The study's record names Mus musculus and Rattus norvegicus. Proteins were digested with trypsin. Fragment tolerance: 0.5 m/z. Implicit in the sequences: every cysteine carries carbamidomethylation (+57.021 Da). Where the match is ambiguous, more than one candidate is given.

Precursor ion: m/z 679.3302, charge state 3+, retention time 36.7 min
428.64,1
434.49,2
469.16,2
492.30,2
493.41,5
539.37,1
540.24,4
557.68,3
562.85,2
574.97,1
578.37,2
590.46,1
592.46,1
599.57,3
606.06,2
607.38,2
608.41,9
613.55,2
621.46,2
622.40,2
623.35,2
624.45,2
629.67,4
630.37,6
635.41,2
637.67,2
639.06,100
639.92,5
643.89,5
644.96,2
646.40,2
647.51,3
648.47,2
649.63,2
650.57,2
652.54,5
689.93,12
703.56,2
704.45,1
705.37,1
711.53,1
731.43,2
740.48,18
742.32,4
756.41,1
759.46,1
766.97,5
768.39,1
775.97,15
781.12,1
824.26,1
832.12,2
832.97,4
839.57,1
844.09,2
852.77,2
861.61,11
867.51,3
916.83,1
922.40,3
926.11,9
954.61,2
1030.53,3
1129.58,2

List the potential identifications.
QGEGNATYTEEQLRGVQR
Match confidence: 99%

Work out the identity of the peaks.
469.16 (b(5)-NH3), 493.41 (y(8)²⁺), 540.24 (b(6)-NH3), 608.41 (y(10)²⁺), 689.93 (y(11)²⁺), 740.48 (y(12)²⁺), 775.97 (y(13)²⁺), 832.97 (y(14)²⁺), 861.61 (y(15)²⁺), 867.51 (b(16)²⁺), 922.40 (b(9)), 926.11 (y(16)²⁺), 954.61 (y(17)²⁺)